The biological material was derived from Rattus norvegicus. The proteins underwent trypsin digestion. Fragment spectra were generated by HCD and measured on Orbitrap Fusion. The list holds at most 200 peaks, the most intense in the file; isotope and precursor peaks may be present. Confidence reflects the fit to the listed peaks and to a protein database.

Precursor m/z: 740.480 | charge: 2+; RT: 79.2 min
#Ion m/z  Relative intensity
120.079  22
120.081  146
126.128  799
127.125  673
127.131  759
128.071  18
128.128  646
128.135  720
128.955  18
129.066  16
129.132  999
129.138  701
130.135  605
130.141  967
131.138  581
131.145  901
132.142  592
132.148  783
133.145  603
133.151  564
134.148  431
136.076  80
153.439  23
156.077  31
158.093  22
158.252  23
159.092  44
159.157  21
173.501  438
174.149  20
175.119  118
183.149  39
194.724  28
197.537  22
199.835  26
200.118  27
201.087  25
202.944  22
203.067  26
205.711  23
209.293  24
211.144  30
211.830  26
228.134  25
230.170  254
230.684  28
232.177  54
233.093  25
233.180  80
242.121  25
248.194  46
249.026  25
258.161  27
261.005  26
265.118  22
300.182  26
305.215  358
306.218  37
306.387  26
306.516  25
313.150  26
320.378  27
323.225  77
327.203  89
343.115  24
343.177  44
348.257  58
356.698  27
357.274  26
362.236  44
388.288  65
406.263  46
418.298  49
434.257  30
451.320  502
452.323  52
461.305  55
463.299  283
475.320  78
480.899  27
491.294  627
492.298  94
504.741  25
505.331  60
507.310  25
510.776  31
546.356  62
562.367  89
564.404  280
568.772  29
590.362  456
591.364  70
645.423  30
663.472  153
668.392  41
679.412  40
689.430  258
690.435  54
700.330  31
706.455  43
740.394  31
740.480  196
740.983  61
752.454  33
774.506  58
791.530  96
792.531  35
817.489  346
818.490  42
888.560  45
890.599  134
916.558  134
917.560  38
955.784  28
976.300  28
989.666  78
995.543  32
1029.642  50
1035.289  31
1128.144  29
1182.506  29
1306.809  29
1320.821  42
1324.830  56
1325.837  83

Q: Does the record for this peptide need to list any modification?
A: The answer is yes: a TMTpro tag on the N-terminus and a TMTpro tag on K7.

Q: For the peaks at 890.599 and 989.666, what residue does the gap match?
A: The interval measures 99.067 and matches valine (V), residue mass 99.068.

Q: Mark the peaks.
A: y1 = 451.32; y2 = 564.40; y3 = 663.47; y4 = 791.53; y5 = 890.60; y6 = 989.67; b1 = 491.29; b2 = 590.36; b3 = 689.43; b4 = 817.49; b5 = 916.56; b6 = 1029.64; y4-NH3 = 774.51; a1 = 463.30; a2 = 562.37; a5 = 888.56; prec 2+ = 740.48; internal-VQ = 228.13; internal-VVQ = 327.20; imm W = 159.09; cleaved tag = 305.22; reporter = 126.13; reporter = 127.13; reporter = 127.13; reporter = 128.13; reporter = 128.14; reporter = 129.13; reporter = 129.14; reporter = 130.14; reporter = 130.14; reporter = 131.14; reporter = 131.15; reporter = 132.14; reporter = 132.15; reporter = 133.15; reporter = 133.15; reporter = 134.15; cleaved tag 13C = 306.22; y1 13C = 452.32; b1 13C = 492.30; b2 13C = 591.36; b3 13C = 690.44; prec 2+ 13C = 740.98; y4 13C = 792.53; b4 13C = 818.49; b5 13C = 917.56

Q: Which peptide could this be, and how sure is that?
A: (+304.21)-WVVQVLK(+304.21), 99%

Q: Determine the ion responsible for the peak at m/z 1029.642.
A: The annotation at m/z 1029.642 is b6, which stands for the first 6 residues (WVVQVL), charge 1+.

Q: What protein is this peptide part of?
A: Flavin-containing monooxygenase 1 (Fmo1, P36365), residues 388 to 394.

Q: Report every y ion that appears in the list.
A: y1, y2, y3, y4, y5 and y6.